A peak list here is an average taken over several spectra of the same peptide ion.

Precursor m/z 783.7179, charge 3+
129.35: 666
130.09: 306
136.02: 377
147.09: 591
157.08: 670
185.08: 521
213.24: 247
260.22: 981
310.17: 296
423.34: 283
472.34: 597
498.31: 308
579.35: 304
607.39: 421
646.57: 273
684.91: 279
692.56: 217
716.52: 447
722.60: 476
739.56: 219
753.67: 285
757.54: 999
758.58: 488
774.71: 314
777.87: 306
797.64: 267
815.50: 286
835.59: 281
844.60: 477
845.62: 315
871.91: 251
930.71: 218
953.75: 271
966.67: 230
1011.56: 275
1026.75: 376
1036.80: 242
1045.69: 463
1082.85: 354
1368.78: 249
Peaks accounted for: y1 = 147.09, a2 = 157.08, b2 = 185.08, y2 = 260.22, y4 = 472.34, b6 = 607.39, y18+++ = 646.57, b13++ or y19+++ = 684.91, y13++ = 692.56, y20+++ = 722.60, y7-H2O = 739.56, b14++ = 753.67, y7 = 757.54, y7 isotope = 758.58, prec-H2O+++ = 777.87, y15++ = 815.50, b8 = 835.59, y8 = 844.60, y16++ = 871.91, b18-H2O++ = 930.71, b9 = 966.67, y19++ = 1026.75, b20-H2O++ = 1036.80, b20++ = 1045.69, y20++ = 1082.85, b13 = 1368.78
Potential peptides:
* ALLDGHIDMLSSDHSPSTPDLK 0.99
Modifications: none
Monoisotopic mass: 2348.1318 Da
Intensity explained: 70%
Bonds covered: 13 of 21
Order not shown by the fragments: A1-L2, G5-H6, L10-D13, P16-T18, P19-D20

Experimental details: Sample species: Zea mays. Peptide fragmentation: HCD. The fragment scans are low resolution (about ±0.5 m/z).